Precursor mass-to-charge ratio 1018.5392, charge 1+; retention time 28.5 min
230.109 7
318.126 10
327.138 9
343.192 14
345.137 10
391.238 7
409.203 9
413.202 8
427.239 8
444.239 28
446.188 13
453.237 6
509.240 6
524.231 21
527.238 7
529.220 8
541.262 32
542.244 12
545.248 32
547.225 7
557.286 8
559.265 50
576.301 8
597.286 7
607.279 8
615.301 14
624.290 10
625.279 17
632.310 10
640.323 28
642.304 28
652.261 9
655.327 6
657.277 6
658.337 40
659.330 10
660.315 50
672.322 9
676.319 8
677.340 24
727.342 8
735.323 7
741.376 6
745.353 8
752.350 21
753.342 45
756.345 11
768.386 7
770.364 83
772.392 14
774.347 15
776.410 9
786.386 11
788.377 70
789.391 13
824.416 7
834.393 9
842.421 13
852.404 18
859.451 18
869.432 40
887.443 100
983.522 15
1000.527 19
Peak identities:
y6: 676.319
b2 +TQ: 230.109
b3 +L: 343.192
b4 +T: 444.239
b5 +D: 559.265
b6 +T: 660.315
b7 +Q: 788.377
b8 +V: 887.443
y5-H2O: 557.286
y6-H2O: 658.337
y6-NH3: 659.330
y7-NH3: 772.392
b5-H2O: 541.262
b5-NH3: 542.244
b6-H2O: 642.304
b7-H2O: 770.364
b8-H2O: 869.432
a6: 632.310
a8: 859.451
precursor-H2O: 1000.527
int TDT: 318.126
int DTQ: 345.137
int TDTQ: 446.188
b7 M+1: 789.391
Ranked matches:
- TQLTDTQVL: near certain, 99%
Chemical formula: C43H75N11O17 | Calculated monoisotopic mass: 1017.5342 Da | Error: -2.3 ppm | Matched intensity: 59% | Bond coverage: 7 of 8 | Precursor neutral mass: 1017.532 Da | Order not shown by the fragments: T1-Q2

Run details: Organism of origin: Homo sapiens. Recorded for this sample: material: pleural effusion cells; clinical group: epithelioid malignant pleural mesothelioma; extract: HLA class I peptides (W6/32 immunoprecipitation). Take into account that no protease digestion was applied to these peptides. Acquired on Bruker Daltonics timsTOF series.